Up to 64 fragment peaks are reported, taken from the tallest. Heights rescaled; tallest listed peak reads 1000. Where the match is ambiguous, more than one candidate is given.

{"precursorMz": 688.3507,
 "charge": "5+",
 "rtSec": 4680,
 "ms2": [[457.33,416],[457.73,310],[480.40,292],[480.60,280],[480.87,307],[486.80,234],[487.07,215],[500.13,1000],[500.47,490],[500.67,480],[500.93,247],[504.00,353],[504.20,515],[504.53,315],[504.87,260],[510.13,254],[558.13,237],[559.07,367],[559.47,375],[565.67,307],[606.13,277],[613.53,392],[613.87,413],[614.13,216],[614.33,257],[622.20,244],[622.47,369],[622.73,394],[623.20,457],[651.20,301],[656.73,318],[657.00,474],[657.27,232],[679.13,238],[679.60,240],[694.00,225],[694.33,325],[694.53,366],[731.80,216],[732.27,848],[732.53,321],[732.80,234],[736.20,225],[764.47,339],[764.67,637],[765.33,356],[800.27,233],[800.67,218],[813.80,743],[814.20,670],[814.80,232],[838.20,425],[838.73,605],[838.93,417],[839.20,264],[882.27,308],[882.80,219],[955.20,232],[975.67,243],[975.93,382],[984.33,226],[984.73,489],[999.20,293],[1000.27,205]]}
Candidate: [TMTpro]-FN[Deamidated]K[TMTpro]DQQSAFYEILNMPNLNEEQR
Assignment confidence: 60%
Competing matches: [TMTpro]-FNK[TMTpro]DQQSAFYEILNMPN[Deamidated]LNEEQR [10%]; [TMTpro]-FNK[TMTpro]DQQSAFYEILN[Deamidated]MPNLNEEQR [5%]; [TMTpro]-FNK[TMTpro]DQ[Deamidated]QSAFYEILNMPNLNEEQR [5%]
Ions assigned (best match):
b3 2+ or y8 2+ 500.47
b4 2+ 558.13
y5-H2O 657.27
y11 2+ 679.60
y12 2+ 736.20
y13 2+ 800.27
y14 2+ 882.27
b11-H2O 2+ 975.67
b11 2+ 984.73

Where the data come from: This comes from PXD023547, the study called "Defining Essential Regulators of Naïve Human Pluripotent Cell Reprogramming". Origin (species): Homo sapiens. Conditions of this sample: material: pluripotent stem cell chromatin; extract: anti-PCGF3+5 chromatin immunoprecipitation (RIME). Proteolysis was carried out with trypsin. The spectra come from Orbitrap Fusion Lumos, and fragmentation was by CID. Fragment masses are of low resolution, good to about 0.5 m/z.